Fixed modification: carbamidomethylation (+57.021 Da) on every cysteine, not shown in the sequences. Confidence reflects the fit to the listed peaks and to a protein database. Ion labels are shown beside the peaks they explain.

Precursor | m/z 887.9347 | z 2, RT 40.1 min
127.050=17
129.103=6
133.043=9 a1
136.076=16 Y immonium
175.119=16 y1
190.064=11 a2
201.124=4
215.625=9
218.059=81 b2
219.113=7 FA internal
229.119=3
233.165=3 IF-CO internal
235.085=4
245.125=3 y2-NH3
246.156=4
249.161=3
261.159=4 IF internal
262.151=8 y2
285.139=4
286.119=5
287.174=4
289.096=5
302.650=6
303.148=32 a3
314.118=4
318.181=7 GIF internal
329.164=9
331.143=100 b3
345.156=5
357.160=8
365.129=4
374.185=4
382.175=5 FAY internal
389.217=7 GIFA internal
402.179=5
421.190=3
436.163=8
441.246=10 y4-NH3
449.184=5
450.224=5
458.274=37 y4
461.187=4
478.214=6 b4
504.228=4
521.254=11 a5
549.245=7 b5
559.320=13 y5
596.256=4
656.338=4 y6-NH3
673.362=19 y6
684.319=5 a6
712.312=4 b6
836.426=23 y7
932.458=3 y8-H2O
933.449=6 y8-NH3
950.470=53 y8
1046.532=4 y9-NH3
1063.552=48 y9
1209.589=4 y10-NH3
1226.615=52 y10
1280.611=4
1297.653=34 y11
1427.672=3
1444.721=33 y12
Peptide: CGIFAYLNYNTPVSR [99%]
Mods: only the fixed ones; Chemical formula: C80H119N21O23S; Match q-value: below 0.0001; Species: Echinococcus multilocularis

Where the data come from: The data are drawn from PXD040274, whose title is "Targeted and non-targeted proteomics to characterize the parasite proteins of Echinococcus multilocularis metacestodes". Sample organism: Echinococcus multilocularis. Digestion of the proteins employed trypsin. The peptide ions were fragmented by HCD.